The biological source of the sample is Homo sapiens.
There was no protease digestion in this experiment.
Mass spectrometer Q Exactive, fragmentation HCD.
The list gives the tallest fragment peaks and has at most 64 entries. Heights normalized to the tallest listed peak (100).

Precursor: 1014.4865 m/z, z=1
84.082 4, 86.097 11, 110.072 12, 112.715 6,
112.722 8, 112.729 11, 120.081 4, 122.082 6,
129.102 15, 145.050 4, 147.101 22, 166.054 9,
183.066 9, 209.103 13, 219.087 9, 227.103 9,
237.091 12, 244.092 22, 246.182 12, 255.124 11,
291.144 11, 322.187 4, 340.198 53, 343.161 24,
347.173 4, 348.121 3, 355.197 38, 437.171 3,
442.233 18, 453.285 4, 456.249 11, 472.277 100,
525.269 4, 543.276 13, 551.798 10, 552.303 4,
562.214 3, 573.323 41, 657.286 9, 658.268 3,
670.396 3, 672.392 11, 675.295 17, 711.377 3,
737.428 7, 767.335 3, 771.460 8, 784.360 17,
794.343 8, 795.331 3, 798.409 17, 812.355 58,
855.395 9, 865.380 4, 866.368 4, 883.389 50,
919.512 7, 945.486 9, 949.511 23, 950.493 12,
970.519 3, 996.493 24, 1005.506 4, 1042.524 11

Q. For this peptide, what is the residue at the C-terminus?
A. Leucine or isoleucine (L/I).

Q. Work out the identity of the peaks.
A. b8 at 812.355, y3 at 340.198, b9 at 883.389, b7 at 675.295, y8 at 798.409, a8 at 784.360, imm. H at 110.072, imm. L/I at 86.097, a9 at 855.395, b7-H2O at 657.286, b8-H2O at 794.343, y4 at 453.285, y3-H2O at 322.187, b9-NH3 at 866.368, b9-H2O at 865.380, b7-NH3 at 658.268, b6 at 562.214, b8-NH3 at 795.331, y7 at 711.377

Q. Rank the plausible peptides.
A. SESGSNLHAL
Confidence in the match: near certain, 99%